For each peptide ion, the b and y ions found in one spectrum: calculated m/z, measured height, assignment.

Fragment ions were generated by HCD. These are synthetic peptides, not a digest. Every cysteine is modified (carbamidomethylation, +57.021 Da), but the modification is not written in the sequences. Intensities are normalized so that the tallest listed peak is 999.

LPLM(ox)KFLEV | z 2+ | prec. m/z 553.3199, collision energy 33
118.086	155	y1
211.144	306	b2
247.129	65	y2
324.228	42	b3
360.213	56	y3
373.717	46	b6^2
448.252	32	y7^2
471.264	64	b4
494.780	53	b8^2
496.778	999	y8^2
599.359	57	b5
635.376	154	y5
746.427	200	b6
782.412	194	y6
859.511	79	b7
895.496	221	y7
988.554	28	b8
992.549	99	y8

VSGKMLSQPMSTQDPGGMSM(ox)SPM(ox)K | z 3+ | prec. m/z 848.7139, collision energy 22
147.113	45	y1
187.108	58	b2
294.148	22	y2
372.224	47	b4
391.201	218	y3
416.223	39	b8^2
464.750	113	b9^2
478.233	117	y4
503.265	62	b5
527.722	999	y10^2
530.270	72	b10^2
573.786	35	b11^2
585.235	173	y11^2
616.349	280	b6
624.310	29	b12^2
649.265	38	y12^2
688.339	80	b13^2
699.789	68	y13^2
703.381	140	b7
712.300	97	y6
743.305	71	y14^2
745.853	330	b14^2
831.439	969	b8
857.351	669	y16^2
900.362	69	y8
921.380	37	y17^2
957.384	89	y9
964.896	30	y18^2
1054.437	802	y10
1059.533	114	b10
1146.565	65	b11
1169.464	195	y11
1247.612	49	b12
1297.522	58	y12
1375.671	39	b13
1398.570	42	y13
1490.698	198	b14

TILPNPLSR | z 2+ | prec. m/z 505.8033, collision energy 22
175.119	3	y1
215.139	704	b2
262.151	6	y2
293.669	5	y5^2
328.223	330	b3
342.195	285	y6^2
398.737	666	y7^2
425.276	5	b4
455.279	5	y8^2
472.288	38	y4
539.319	6	b5
586.331	22	y5
683.383	999	y6
749.456	2	b7
796.468	452	y7
909.552	2	y8

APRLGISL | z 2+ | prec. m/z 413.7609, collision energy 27
132.102	606	y1
169.097	15	b2
219.134	999	y2
248.156	14	b5^2
304.698	14	b6^2
325.198	62	b3
332.218	6	y3
348.214	110	b7^2
378.242	91	y7^2
438.282	28	b4
495.304	237	b5
502.324	5	y5
608.388	997	b6
658.425	65	y6
695.420	485	b7
755.477	81	y7

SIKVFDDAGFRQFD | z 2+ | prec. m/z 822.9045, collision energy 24
134.045	7	y1
201.123	75	b2
281.113	22	y2
329.218	199	b3
409.172	31	y3
428.287	689	b4
565.273	98	y4
575.355	145	b5
618.822	28	b11^2
682.852	149	b12^2
690.382	229	b6
712.341	63	y5
722.846	999	y12^2
756.386	331	b13^2
769.363	194	y6
779.388	45	y13^2
805.409	164	b7
840.400	333	y7
876.446	49	b8
933.468	20	b9
955.427	317	y8
1070.454	261	y9
1080.536	35	b10
1217.522	722	y10
1236.637	38	b11
1316.591	472	y11
1444.686	70	y12

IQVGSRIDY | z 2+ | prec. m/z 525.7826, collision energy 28
182.081	73	y1
242.150	788	b2
297.108	34	y2
321.190	3	b6^2
327.166	2	y5^2
341.218	85	b3
355.677	9	y6^2
377.732	3	b7^2
398.240	5	b4
405.211	11	y7^2
410.192	4	y3
435.246	19	b8^2
469.241	67	y8^2
566.293	12	y4
641.373	9	b6
653.325	32	y5
710.347	451	y6
754.457	13	b7
809.415	999	y7
869.484	20	b8
937.474	92	y8

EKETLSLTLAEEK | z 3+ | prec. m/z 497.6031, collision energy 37
147.113	288	y1
203.103	14	y3^2
258.145	646	b2
276.155	564	y2
295.163	16	y5^2
387.187	542	b3
405.198	259	y3
476.235	999	y4
488.235	86	b4
589.319	582	y5
601.319	67	b5
688.351	126	b6
690.367	767	y6
801.435	56	b7
803.451	95	y7
890.483	66	y8
902.483	19	b8

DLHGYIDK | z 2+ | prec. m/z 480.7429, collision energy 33
147.113	999	y1
212.103	77	b4^2
262.140	248	y2
366.177	192	b3
366.687	559	y6^2
423.229	76	y7^2
586.262	330	b5
595.309	335	y5
699.346	84	b6
732.367	203	y6

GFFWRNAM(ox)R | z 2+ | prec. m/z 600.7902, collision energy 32
175.119	999	y1
205.097	397	b2
322.154	27	y2
332.171	16	y5^2
352.166	233	b3
425.211	36	y6^2
440.217	39	b7^2
498.745	38	y7^2
507.234	126	y4
538.245	61	b4
694.346	130	b5
808.389	85	b6
879.426	158	b7
1026.461	120	b8

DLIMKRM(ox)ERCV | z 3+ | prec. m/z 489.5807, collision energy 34
118.086	98	y1
229.118	280	b2
278.117	22	y2
342.202	29	b3
379.223	6	b6^2
433.702	44	y6^2
434.218	49	y3
497.750	142	y7^2
563.261	764	y4
563.270	764	y8^2
595.313	8	b9^2
619.812	999	y9^2
676.354	30	y10^2
710.296	10	y5

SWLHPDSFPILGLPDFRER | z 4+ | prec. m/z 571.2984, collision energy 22
274.119	72	b2
304.169	169	y4^2
368.205	31	y9^3
410.209	39	y6^2
438.251	999	y11^3
485.725	147	b8^2
495.262	940	y8^2
534.251	416	b9^2
551.804	964	y9^2
590.793	146	b10^2
608.346	369	y10^2
647.335	116	b11^2
656.872	658	y11^2
670.358	175	y17^3
732.385	29	y18^3
732.388	29	b13^2
823.373	76	b7
879.962	97	y15^2
970.442	478	b8
1180.579	103	b10

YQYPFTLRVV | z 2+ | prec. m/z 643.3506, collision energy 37
118.086	9	y1
217.155	10	y2
292.129	500	b2
373.256	40	y3
416.258	50	y7^2
455.193	38	b3
486.340	56	y4
587.388	158	y5
734.456	193	y6
831.509	999	y7
994.572	479	y8
1122.631	18	y9

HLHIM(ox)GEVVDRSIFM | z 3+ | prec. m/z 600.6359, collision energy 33
150.058	659	y1
251.150	751	b2
297.127	581	y2
324.668	553	b5^2
353.179	302	b6^2
388.209	467	b3
417.700	999	b7^2
467.234	238	b8^2
501.293	274	b4
648.329	87	b5
652.332	72	b11^2
653.344	149	y5
695.848	573	b12^2
705.350	57	b6
752.390	588	b13^2
768.371	564	y6
825.925	201	b14^2
834.393	330	b7
867.439	936	y7
933.461	92	b8
966.508	581	y8
1095.550	74	y9
1152.572	346	y10

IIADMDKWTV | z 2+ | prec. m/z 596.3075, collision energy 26
118.086	63	y1
219.134	107	y2
227.175	487	b2
298.213	66	b3
405.213	7	y3
413.239	38	b4
487.244	6	b8^2
533.308	35	y4
537.768	33	b9^2
539.766	28	y9^2
544.280	9	b5
648.335	57	y5
659.307	14	b6
779.376	96	y6
787.402	34	b7
894.403	166	y7
965.440	999	y8
973.481	110	b8
1074.529	73	b9
1078.524	95	y9